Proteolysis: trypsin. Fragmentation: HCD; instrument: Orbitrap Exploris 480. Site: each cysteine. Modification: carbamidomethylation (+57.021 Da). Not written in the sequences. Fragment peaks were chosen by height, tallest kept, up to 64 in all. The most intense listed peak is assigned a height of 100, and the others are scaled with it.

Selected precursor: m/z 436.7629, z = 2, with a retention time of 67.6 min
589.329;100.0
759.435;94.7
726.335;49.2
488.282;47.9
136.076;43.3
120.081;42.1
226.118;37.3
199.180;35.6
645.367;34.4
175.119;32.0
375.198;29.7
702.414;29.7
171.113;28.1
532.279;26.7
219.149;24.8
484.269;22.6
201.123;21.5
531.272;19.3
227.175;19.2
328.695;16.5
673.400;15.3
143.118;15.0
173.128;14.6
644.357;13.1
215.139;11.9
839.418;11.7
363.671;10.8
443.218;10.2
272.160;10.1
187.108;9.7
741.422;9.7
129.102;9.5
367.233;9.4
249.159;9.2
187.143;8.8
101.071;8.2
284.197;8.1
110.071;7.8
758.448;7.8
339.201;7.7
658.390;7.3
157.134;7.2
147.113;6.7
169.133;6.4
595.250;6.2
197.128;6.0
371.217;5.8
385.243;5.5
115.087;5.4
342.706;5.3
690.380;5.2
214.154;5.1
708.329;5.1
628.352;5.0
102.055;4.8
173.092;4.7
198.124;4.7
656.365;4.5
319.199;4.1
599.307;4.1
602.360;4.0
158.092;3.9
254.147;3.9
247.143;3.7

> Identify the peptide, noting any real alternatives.
LGLTIAER (confident)

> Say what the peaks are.
- 102.055: imm. E
- 143.118: a2
- 158.092: y1-NH3
- 171.113: b2
- 175.119: y1
- 254.147: GLT-H2O internal
- 272.160: GLT internal
- 284.197: b3
- 342.706: y6-H2O 2+
- 367.233: b4-H2O
- 371.217: y7-H2O 2+
- 375.198: y3
- 385.243: b4
- 488.282: y4
- 589.329: y5
- 702.414: y6
- 741.422: y7-H2O
- 759.435: y7